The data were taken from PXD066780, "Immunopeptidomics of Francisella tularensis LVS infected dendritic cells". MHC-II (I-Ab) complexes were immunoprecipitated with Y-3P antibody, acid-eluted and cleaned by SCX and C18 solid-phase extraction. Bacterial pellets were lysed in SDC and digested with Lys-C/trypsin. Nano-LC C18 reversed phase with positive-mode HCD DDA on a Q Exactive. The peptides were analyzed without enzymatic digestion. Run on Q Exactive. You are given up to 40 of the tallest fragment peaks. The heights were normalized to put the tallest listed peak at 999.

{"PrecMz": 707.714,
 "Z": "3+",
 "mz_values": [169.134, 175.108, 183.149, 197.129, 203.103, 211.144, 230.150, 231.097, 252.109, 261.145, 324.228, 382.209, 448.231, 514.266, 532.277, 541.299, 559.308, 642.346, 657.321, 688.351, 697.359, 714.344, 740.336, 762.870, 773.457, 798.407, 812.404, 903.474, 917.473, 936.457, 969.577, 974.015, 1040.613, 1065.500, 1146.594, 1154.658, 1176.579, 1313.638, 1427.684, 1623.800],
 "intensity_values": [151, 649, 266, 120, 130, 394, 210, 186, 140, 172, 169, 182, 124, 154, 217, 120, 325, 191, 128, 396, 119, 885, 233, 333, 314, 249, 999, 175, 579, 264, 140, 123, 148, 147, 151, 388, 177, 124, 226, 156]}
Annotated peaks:
175.108 → y2 +VG
231.097 → b2 +TE
559.308 → b5 +TKV
688.351 → b6 +E
1176.579 → b10
1313.638 → b11 +H
657.321 → b11++
1427.684 → b12 +N
714.344 → b12++
762.870 → b13++ +P
1623.800 → b14 +V
812.404 → b14++
917.473 → b16++ +PL
974.015 → b17++ +I
541.299 → b5-H2O
203.103 → a2
169.134 → int. PV-CO
183.149 → int. PL-CO
197.129 → int. PV
211.144 → int. PL
230.150 → int. TK
252.109 → int. HN
324.228 → int. PLI
448.231 → int. VHNP
740.336 → int. PYEVHN
Top candidate: TETKVEPYEVHNPVPLIVG (prob. 0.99)
Modified residues: none; Elemental formula: C97H153N23O30; Intensity explained: 71%; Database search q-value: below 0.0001; Precursor neutral mass: 2120.120 Da